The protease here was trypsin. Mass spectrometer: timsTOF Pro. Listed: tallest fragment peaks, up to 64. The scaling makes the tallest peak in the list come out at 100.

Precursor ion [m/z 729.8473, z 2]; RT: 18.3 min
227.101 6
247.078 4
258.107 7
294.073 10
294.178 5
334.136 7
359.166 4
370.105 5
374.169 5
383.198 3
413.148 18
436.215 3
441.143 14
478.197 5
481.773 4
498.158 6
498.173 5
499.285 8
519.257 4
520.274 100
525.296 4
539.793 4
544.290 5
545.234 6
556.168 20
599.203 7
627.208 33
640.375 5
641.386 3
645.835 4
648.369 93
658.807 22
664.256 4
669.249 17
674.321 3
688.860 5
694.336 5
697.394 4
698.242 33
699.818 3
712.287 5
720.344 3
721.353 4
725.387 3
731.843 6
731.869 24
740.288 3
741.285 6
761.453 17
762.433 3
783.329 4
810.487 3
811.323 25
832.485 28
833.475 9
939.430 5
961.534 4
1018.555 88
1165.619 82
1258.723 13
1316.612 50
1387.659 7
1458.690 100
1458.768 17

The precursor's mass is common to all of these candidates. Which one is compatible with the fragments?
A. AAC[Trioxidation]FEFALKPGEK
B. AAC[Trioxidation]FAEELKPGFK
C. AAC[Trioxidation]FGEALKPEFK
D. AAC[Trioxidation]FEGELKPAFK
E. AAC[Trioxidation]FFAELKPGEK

Option C, AAC[Trioxidation]FGEALKPEFK. Number of matched b and y ions: 8 for A, 9 for B, 19 for C, 11 for D and 8 for E.

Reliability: 90%
Peak annotations: [(294.18, "y2"), (520.27, "y4"), (648.37, "y5"), (761.45, "y6"), (832.49, "y7"), (961.53, "y8"), (1018.56, "y9"), (1165.62, "y10"), (1316.61, "y11"), (658.81, "y11++"), (1387.66, "y12"), (694.34, "y12++"), (294.07, "b3"), (441.14, "b4"), (498.17, "b5"), (627.21, "b6"), (698.24, "b7"), (811.32, "b8"), (939.43, "b9"), (413.15, "a4"), (783.33, "a8"), (1458.69, "precursor"), (227.10, "int. PE"), (258.11, "int. GEA"), (334.14, "int. FGE"), (370.11, "int. AC[Trioxidation]F"), (374.17, "int. PEF")]